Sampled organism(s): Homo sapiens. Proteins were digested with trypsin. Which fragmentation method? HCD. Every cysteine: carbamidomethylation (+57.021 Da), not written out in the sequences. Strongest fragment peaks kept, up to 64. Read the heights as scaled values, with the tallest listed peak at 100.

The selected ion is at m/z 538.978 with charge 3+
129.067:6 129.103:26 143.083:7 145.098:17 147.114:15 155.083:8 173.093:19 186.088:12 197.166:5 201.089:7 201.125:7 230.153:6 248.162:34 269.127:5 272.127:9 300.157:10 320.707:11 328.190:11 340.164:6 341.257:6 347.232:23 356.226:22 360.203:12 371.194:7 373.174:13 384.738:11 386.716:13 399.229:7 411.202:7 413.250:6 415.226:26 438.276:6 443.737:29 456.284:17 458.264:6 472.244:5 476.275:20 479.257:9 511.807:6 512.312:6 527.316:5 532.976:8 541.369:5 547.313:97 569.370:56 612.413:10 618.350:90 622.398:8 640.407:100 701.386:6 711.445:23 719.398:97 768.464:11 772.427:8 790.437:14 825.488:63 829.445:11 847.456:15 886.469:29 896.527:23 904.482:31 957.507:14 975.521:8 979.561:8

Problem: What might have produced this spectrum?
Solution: KLVDLAAGGATAAEVTK (prob. 99%)

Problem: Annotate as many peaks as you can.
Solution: int(AG) (129.067) | y1-H2O (129.103) | int(AA) (143.083) | int(AT-CO) (145.098) | y1 (147.114) | int(AT-H2O) (155.083) | int(AT) (173.093) | int(AGG) (186.088) | int(AE) (201.089) | int(VT) (201.125) | y2-H2O (230.153) | y2 (248.162) | int(AAE) (272.127) | int(DLA) (300.157) | b6(2+) (320.707) | int(LVD) (328.190) | b3 (341.257) | y3 (347.232) | b7(2+) (356.226) | y7(2+) (360.203) | int(DLAA) (371.194) | int(TAAE) (373.174) | b8(2+) (384.738) | y8-H2O(2+) (386.716) | int(VDLA) (399.229) | b9(2+) (413.250) | y9-H2O(2+) (415.226) | b4-H2O (438.276) | y10-H2O(2+) (443.737) | b4 (456.284) | y4-H2O (458.264) | y4 (476.275) | y11-H2O(2+) (479.257) | p-H2O(3+) (532.976) | y5 (547.313) | b5 (569.370) | a6 (612.413) | y6 (618.350) | b6-H2O (622.398) | b6 (640.407) | y7-H2O (701.386) | b7 (711.445) | y7 (719.398) | b8 (768.464) | y8-H2O (772.427) | y8 (790.437) | b9 (825.488) | y9-H2O (829.445) | y9 (847.456) | y10-H2O (886.469) | b10 (896.527) | y10 (904.482) | y11-H2O (957.507) | y11 (975.521) | b11-H2O (979.561)

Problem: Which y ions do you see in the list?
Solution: y1, y2, y3, y4, y5, y6, y7, y8, y9, y10 and y11.

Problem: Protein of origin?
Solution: Protein ripply1 (RIPPLY1, Q0D2K3), residues 73 to 89.

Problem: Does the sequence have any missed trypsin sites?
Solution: Missed cleavage count: 1; located after K1.